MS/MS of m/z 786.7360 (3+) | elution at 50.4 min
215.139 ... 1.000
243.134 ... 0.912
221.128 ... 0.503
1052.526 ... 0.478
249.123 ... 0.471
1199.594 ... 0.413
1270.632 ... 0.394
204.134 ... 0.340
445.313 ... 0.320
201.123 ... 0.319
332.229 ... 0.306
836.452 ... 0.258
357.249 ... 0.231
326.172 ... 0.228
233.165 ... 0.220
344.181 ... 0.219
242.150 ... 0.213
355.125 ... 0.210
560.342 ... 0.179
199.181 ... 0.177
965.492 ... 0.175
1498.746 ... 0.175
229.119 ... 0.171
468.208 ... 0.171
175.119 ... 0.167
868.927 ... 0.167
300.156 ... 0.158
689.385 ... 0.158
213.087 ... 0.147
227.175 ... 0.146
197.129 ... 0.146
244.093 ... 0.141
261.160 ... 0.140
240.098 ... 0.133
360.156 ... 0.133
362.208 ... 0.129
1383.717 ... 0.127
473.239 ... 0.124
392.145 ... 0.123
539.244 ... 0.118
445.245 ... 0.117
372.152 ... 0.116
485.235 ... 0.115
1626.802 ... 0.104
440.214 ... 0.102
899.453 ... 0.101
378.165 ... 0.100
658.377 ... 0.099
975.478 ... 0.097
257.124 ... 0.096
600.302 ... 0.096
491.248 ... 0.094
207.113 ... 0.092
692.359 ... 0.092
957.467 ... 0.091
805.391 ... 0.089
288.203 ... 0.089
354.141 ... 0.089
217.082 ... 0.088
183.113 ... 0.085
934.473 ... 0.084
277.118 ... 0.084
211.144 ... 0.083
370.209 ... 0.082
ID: IETFLQQDLAFSEFEDLKGK - 99%
Mass error: +3.0 ppm
Intensity explained: 80%
Bond coverage: 16 of 19
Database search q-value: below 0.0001
Neutral mass: 2357.186 Da
Annotation:
215.139 ... 1.000 <a(2)>
243.134 ... 0.912 <b(2)>
221.128 ... 0.503 <internal-TF-CO>
1052.526 ... 0.478 <y(9)>
249.123 ... 0.471 <internal-TF>
1199.594 ... 0.413 <y(10)>
1270.632 ... 0.394 <y(11)>
204.134 ... 0.340 <y(2)>
445.313 ... 0.320 <y(4)>
201.123 ... 0.319 <internal-DL-CO>
332.229 ... 0.306 <y(3)>
836.452 ... 0.258 <y(7)>
357.249 ... 0.231 <unassigned>
326.172 ... 0.228 <b(3)-H2O>
233.165 ... 0.220 <internal-FL-CO>
344.181 ... 0.219 <b(3)>
242.150 ... 0.213 <internal-LQ>
355.125 ... 0.210 <unassigned>
560.342 ... 0.179 <y(5)>
199.181 ... 0.177 <unassigned>
965.492 ... 0.175 <y(8)>
1498.746 ... 0.175 <y(13)>
229.119 ... 0.171 <internal-DL>
468.208 ... 0.171 <unassigned>
175.119 ... 0.167 <unassigned>
868.927 ... 0.167 <y(15)-H2O++>
300.156 ... 0.158 <internal-DLA>
689.385 ... 0.158 <y(6)>
213.087 ... 0.147 <unassigned>
227.175 ... 0.146 <unassigned>
197.129 ... 0.146 <unassigned>
244.093 ... 0.141 <internal-QD>
261.160 ... 0.140 <internal-FL>
240.098 ... 0.133 <unassigned>
360.156 ... 0.133 <internal-ETF-H2O>
362.208 ... 0.129 <internal-TFL>
1383.717 ... 0.127 <y(12)>
473.239 ... 0.124 <b(4)-H2O>
392.145 ... 0.123 <internal-FED>
539.244 ... 0.118 <unassigned>
445.245 ... 0.117 <unassigned>
372.152 ... 0.116 <internal-QQD>
485.235 ... 0.115 <internal-LQQD>
1626.802 ... 0.104 <y(14)>
440.214 ... 0.102 <unassigned>
899.453 ... 0.101 <unassigned>
378.165 ... 0.100 <internal-ETF>
658.377 ... 0.099 <unassigned>
975.478 ... 0.097 <b(8)>
257.124 ... 0.096 <internal-QQ>
600.302 ... 0.096 <y(10)++>
491.248 ... 0.094 <b(4)>
207.113 ... 0.092 <unassigned>
692.359 ... 0.092 <y(12)++>
957.467 ... 0.091 <b(8)-H2O>
805.391 ... 0.089 <y(14)-NH3++>
288.203 ... 0.089 <unassigned>
354.141 ... 0.089 <unassigned>
217.082 ... 0.088 <internal-SE>
183.113 ... 0.085 <unassigned>
934.473 ... 0.084 <y(16)++>
277.118 ... 0.084 <internal-EF>
211.144 ... 0.083 <unassigned>
370.209 ... 0.082 <internal-LQQ>

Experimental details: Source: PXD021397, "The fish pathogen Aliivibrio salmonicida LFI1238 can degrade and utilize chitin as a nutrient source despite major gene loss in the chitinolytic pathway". The sample was sourced from Aliivibrio salmonicida LFI1238. The sample: strain: LFI1238; medium: minimal medium with 1% beta-chitin as sole carbon source; time: mid-exponential phase. Peptides were produced with trypsin as the protease. Measured on Q Exactive (HCD).